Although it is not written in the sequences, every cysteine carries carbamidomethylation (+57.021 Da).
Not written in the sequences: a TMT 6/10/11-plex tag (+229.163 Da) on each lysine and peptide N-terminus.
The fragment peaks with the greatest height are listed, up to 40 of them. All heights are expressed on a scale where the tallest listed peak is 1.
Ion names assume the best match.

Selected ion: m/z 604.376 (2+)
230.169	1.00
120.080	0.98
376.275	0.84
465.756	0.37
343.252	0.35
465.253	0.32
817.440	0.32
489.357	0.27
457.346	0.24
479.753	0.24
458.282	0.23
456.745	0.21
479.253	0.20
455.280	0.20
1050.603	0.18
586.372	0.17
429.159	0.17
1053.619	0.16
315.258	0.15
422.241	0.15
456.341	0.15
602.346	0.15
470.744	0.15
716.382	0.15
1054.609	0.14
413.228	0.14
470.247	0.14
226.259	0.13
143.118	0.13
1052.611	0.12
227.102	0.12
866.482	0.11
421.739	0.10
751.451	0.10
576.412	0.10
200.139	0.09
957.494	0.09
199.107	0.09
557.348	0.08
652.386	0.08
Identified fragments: [(376.275, "y(1)"), (230.169, "cleaved tag")]
Putative IDs:
  M[Oxidation]ASLLAK	uncertain

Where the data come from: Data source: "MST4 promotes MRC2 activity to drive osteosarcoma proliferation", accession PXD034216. Sample from Homo sapiens. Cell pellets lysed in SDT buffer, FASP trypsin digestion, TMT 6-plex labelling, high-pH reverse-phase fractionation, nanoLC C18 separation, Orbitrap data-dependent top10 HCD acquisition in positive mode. Conditions of this sample: strain: SaOS-2; material: osteosarcoma cells; tmt mix: MST4 overexpression and empty vector control, three replicates each. Peptides were produced with trypsin as the protease. MS instrument: Orbitrap Fusion | fragmentation: HCD.